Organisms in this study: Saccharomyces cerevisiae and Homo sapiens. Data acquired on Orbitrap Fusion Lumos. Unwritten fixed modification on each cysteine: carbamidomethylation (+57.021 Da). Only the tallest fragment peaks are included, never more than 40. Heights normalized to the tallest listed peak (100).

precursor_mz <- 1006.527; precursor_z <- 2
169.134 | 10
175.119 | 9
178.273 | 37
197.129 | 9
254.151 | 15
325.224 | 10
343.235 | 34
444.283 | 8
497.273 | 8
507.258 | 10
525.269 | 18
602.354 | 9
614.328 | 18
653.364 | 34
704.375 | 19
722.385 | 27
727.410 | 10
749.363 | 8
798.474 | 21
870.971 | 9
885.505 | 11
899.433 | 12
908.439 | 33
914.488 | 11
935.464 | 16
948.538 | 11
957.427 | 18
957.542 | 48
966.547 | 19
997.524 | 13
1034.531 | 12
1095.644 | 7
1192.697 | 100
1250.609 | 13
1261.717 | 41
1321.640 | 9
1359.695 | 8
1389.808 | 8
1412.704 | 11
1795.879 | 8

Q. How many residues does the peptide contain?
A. It has 20 residues.

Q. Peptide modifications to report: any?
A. Yes, phosphorylation on S8.

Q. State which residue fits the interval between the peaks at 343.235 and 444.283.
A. Peak-to-peak difference 101.048; matches threonine (T), residue mass 101.048.

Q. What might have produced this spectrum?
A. SPSGPVKS(ph)PPLSPVGTTPVK - almost certain, 99%

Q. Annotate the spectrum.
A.
internal PV-CO 169.134
internal PV 197.129
internal GPV 254.151
y3-H2O 325.224
y3 343.235
y4 444.283
a6 497.273
b6-H2O 507.258
b6 525.269
y6 602.354
b7 653.364
b8-H3PO4 722.385
y8 798.474
y17++ 870.971
y9 885.505
y18++ 914.488
prec-H3PO4++ 957.542
prec-H2O++ 997.524
y11 1095.644
y12 1192.697
y13-H3PO4 1261.717
y13 1359.695
y14-H3PO4 1389.808

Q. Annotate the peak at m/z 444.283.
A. The peak at m/z 444.283 is y4: the last 4 residues (TPVK), charge 1+.